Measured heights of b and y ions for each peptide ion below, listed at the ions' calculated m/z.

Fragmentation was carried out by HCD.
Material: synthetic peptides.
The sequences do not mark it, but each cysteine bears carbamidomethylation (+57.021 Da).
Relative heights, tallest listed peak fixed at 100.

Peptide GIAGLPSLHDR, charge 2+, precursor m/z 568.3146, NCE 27
171.113; 11 b2
175.119; 4 y1
242.150; 7 b3
290.146; 2 y2
299.171; 26 b4
314.164; 1 y5++
362.690; 24 y6++
412.255; 13 b5
419.233; 4 y7++
427.205; 3 y3
447.743; 6 y8++
483.262; 23 y9++
509.308; 1 b6
539.804; 1 y10++
540.289; 1 y4
596.340; 1 b7
627.321; 3 y5
709.424; 1 b8
724.374; 100 y6
837.458; 3 y7
846.483; 1 b9
894.479; 10 y8
961.510; 1 b10
965.516; 12 y9

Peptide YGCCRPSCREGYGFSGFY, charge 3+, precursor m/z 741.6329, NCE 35
182.081; 100 y1
221.092; 9 b2
329.150; 20 y2
381.123; 12 b3
599.239; 6 b9++
663.760; 8 b10++
692.271; 8 b11++
697.254; 20 b5
794.307; 7 b6
802.314; 39 b13++
840.356; 4 y7
875.848; 11 b14++
897.378; 9 y8
919.364; 19 b15++
947.875; 79 b16++
1021.409; 9 b17++

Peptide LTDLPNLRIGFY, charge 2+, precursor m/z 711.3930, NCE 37
182.081; 5 y1
215.139; 9 b2
329.150; 2 y2
330.166; 29 b3
443.250; 1 b4
490.272; 4 y8++
655.356; 5 y5
768.440; 6 y6
882.483; 9 y7
923.531; 2 b8
979.536; 100 y8
1092.620; 16 y9
1093.636; 8 b10
1207.647; 15 y10
1308.695; 4 y11

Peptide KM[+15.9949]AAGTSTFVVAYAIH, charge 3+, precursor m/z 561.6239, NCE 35
156.077; 100 y1
269.161; 23 y2
276.138; 1 b2
288.644; 2 b6++
337.187; 2 y6++
340.198; 14 y3
347.175; 1 b3
382.684; 1 b8++
386.721; 1 y7++
418.212; 3 b4
456.218; 2 b9++
475.233; 4 b5
503.261; 22 y4
505.752; 2 b10++
574.298; 32 y5
576.281; 7 b6
663.313; 4 b7
673.367; 29 y6
764.361; 19 b8
772.435; 10 y7
911.429; 20 b9
919.504; 2 y8
1010.498; 7 b10